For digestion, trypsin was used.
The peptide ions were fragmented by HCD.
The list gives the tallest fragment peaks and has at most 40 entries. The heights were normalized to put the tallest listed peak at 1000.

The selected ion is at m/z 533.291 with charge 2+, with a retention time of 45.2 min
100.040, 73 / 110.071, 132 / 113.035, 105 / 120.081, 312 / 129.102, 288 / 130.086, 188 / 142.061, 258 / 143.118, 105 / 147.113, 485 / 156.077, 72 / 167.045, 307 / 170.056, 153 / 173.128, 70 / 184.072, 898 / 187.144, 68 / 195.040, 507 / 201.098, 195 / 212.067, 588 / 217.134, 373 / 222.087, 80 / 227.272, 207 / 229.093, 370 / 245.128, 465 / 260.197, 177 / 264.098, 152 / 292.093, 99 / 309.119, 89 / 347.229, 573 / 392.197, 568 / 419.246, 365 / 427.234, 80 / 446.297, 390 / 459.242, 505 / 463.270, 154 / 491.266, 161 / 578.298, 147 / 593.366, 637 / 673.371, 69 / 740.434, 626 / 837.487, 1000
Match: NNPFFVSLK (0.99)
Theoretical neutral mass: 1064.5655 Da | Bonds covered: 7 of 8 | Measured neutral mass: 1064.567 Da
Assigned peaks: {"147.113": "y1", "260.197": "y2", "347.229": "y3", "446.297": "y4", "593.366": "y5", "740.434": "y6", "837.487": "y7", "419.246": "y7++", "229.093": "b2", "129.102": "y1-H2O", "130.086": "y1-NH3", "212.067": "b2-NH3", "309.119": "b3-NH3", "201.098": "a2", "217.134": "int(PF-CO)", "245.128": "int(PF)", "392.197": "int(PFF)", "491.266": "int(PFFV)", "578.298": "int(PFFVS)", "120.081": "imm. F"}